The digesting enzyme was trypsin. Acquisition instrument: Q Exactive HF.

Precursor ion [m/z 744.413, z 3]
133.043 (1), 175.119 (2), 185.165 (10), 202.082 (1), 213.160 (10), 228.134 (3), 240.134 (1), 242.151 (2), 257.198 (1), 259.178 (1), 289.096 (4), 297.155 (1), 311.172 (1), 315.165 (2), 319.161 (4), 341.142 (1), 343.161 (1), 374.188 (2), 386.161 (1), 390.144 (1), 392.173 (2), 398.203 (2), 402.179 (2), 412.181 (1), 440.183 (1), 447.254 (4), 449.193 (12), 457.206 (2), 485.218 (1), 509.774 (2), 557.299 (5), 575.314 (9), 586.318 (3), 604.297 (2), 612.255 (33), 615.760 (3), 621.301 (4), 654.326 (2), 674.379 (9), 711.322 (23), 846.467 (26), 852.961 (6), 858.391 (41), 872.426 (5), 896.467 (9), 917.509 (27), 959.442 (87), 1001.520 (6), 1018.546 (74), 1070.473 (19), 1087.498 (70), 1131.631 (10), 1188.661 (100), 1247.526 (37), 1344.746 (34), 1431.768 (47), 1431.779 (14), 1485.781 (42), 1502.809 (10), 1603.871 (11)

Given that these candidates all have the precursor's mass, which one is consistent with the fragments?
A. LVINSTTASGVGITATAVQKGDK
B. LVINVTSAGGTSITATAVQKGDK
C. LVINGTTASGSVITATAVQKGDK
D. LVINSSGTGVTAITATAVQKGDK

A, that is, LVINSTTASGVGITATAVQKGDK.

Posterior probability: 99%
Annotation: 185.165 is a2, 202.082 is internal NS, 213.160 is b2, 228.134 is internal IN, 297.155 is internal INS-H2O, 315.165 is internal INS, 319.161 is y3, 447.254 is y4, 509.774 is y10^2, 557.299 is y5-H2O, 575.314 is y5, 586.318 is y12-NH3^2, 674.379 is y6, 846.467 is y8, 852.961 is y18^2, 896.467 is y19^2, 917.509 is y9, 1001.520 is y10-NH3, 1018.546 is y10, 1131.631 is y11, 1188.661 is y12, 1344.746 is y14, 1431.779 is y15, 1485.781 is y16-NH3, 1502.809 is y16, 1603.871 is y17